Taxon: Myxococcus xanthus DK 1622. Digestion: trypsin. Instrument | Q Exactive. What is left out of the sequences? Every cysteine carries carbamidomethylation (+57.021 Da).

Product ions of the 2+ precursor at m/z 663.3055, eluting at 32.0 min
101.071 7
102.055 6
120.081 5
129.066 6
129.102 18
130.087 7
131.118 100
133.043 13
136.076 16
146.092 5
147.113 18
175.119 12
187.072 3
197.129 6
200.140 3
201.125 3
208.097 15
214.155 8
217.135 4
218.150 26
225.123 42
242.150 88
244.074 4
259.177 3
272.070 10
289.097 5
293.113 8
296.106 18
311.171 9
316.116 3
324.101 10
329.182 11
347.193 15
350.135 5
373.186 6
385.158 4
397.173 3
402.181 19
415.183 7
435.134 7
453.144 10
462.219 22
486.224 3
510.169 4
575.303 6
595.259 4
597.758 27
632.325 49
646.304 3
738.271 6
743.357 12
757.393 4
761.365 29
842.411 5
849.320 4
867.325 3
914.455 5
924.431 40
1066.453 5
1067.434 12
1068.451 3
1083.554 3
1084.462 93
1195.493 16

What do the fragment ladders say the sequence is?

With a charge of 2+, the precursor at m/z 663.3055 amounts to 1324.596 Da as a neutral molecule.

The y series goes from the C-terminus, and its starting value is water plus a proton (19.018):
y1 147.113: +128.095 = K
y2 218.150: +71.037 = A
y3 347.193: +129.043 = E
y4 462.219: +115.026 = D
y5 575.303: +113.084 = L/I
y6 632.325: +57.022 = G
y7 761.365: +129.040 = E
y8 924.431: +163.066 = Y
y9 1084.462: +160.031 = C(+57.02)
From the final y ion to the full peptide (MH+): 241.14 = possibly L/I + Q

b series read N-terminus first; origin at a proton (1.007):
b2 242.150: +241.143 = possibly L/I + Q
b3 402.181: +160.031 = C(+57.02)

The steps fix [241.143 Da]CYEGLDEAK, where a mass stands for residues that they leave open. I and L are not distinguished.

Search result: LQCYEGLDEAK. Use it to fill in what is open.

- LQ: calculated 241.143, observed 241.143
The whole peptide comes to 1324.597 Da, against 1324.596 measured.

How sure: 99%
Interpreted peaks: 101.071 = imm. Q; 102.055 = imm. E; 129.102 = y1-H2O; 130.087 = y1-NH3; 133.043 = imm. C(cam); 136.076 = imm. Y; 147.113 = y1; 187.072 = internal-EG; 200.140 = y2-H2O; 201.125 = y2-NH3; 214.155 = a2; 218.150 = y2; 225.123 = b2-NH3; 242.150 = b2; 289.097 = internal-QC; 293.113 = internal-YE; 296.106 = internal-CY-CO; 316.116 = internal-DEA; 324.101 = internal-CY; 329.182 = y3-H2O; 347.193 = y3; 350.135 = internal-YEG; 385.158 = b3-NH3; 402.181 = b3; 415.183 = internal-EGLD; 435.134 = internal-CYE-H2O; 453.144 = internal-CYE; 462.219 = y4; 510.169 = internal-CYEG; 575.303 = y5; 597.758 = y10-H2O++; 632.325 = y6; 743.357 = y7-H2O; 761.365 = y7; 924.431 = y8; 1066.453 = y9-H2O; 1067.434 = y9-NH3; 1084.462 = y9; 1195.493 = y10-NH3